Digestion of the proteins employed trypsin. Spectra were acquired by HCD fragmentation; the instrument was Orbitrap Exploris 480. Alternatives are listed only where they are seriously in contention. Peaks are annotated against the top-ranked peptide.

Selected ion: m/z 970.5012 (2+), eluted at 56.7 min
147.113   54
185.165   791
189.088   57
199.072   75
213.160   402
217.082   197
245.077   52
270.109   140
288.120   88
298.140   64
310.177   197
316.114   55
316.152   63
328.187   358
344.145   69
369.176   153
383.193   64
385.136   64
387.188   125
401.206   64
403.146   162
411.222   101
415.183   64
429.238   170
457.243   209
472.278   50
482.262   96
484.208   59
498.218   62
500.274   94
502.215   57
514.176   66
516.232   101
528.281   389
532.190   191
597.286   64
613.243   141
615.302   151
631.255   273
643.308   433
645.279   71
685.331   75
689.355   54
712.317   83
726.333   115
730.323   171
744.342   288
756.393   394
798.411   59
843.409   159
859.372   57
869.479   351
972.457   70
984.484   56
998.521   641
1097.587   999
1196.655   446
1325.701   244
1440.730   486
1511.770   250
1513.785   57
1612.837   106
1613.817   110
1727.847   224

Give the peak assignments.
y1 +K 147.113
y2 +Y 310.177
y3 +F 457.243
y4 +A 528.281
y5 +D 643.308
y6 +I 756.393
y7 +I 869.479
y8 +E 998.521
y9 +V 1097.587
y10 +V 1196.655
y11 +E 1325.701
y12 +D 1440.730
y13 +A 1511.770
y15 +DT 1727.847
b2 +IV 213.160
b3 +D 328.187
b4 +T 429.238
b5 +A 500.274
b6 +D 615.302
b7 +E 744.342
b8 +V 843.409
b4-H2O 411.222
b5-H2O 482.262
b6-H2O 597.286
b7-H2O 726.333
a2 185.165
a5 472.278
DT-CO internal 189.088
DT-H2O internal 199.072
DT internal 217.082
DE internal 245.077
DTA-H2O internal 270.109
DTA internal 288.120
VDT-H2O internal 298.140
ADE internal 316.114
VDT internal 316.152
DEV internal 344.145
VDTA internal 387.188
DTAD internal 403.146
ADEV internal 415.183

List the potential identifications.
  IVDTADEVVEIIDAFYK (prob. 99%)

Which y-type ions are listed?
y1, y2, y3, y4, y5, y6, y7, y8, y9, y10, y11, y12, y13 and y15.

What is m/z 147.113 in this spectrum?
Ion y1 is the peak at m/z 147.113: the last residue (K), charge 1+.